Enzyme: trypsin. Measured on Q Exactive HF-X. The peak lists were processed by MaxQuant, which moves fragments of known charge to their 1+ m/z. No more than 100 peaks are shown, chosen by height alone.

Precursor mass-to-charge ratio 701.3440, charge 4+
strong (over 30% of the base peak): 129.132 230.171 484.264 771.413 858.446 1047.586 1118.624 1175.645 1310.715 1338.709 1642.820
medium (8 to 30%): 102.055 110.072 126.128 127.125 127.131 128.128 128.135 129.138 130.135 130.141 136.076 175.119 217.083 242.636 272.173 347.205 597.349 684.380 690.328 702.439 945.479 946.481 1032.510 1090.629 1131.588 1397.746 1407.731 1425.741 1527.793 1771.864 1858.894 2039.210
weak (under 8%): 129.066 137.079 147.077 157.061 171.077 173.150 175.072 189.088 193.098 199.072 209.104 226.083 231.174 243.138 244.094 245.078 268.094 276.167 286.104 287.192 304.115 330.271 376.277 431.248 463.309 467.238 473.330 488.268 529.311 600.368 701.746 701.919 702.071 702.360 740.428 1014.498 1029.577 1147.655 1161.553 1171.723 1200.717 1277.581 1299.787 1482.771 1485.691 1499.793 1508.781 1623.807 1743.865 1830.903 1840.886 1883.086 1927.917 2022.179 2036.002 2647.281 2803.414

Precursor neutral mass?
It is 2801.347 Da, since (m/z − 1.00728) × 4 gives that value.

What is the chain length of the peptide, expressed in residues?
Residue count: 24.

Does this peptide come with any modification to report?
Yes; a TMT 6/10/11-plex tag on the N-terminus and a TMT 6/10/11-plex tag on K7.

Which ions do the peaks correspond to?
y1 +R 175.119
y2 +T 276.167
y3 +A 347.205
y4 +H 484.264
y4^2+ 242.636
y5 +L 597.349
y6 +S 684.380
y7 +S 771.413
y8 +S 858.446
y9 +S 945.479
y10 +S 1032.510
y11 +E 1161.553
b1 +[+229.1629]-G 287.192
b3 +SG 431.248
b4 +G 488.268
b6 +SD 690.328
b7 +K[+229.1629] 1047.586
b8 +A 1118.624
b9 +G 1175.645
b10 +Y 1338.709
b11 +S 1425.741
y4-17 467.238
y10-18 1014.498
b7-18 1029.577
b11-18 1407.731
b12-18 1508.781
b13-18 1623.807
a8 1090.629
a9 1147.655
a10 1310.715
a11 1397.746
int(AG) 129.066
int(SS-28) 147.077
int(SS-18) 157.061
int(ST-18) 171.077
int(SS) 175.072
int(ST) 189.088
int(TD-18) 199.072
int(HA) 209.104
int(TD) 217.083
int(DE) 245.078
int(STD-18) 286.104
int(STD) 304.115
Imm-E 102.055
Imm-H 110.072
Imm-Y 136.076
intact tag 230.171
reporter 126.128
reporter 127.125
reporter 127.131
reporter 128.128
reporter 128.135
reporter 129.132
reporter 129.138
reporter 130.135
reporter 130.141
Imm-Y M+1 137.079
intact tag M+1 231.174
y4^2+ M+1 243.138

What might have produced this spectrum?
[+229.1629]-GSGGSDK[+229.1629]AGYSTDESSSSSLHATR (almost certain)

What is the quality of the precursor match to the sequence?
Computed m/z 701.3440, giving 0.0 ppm error.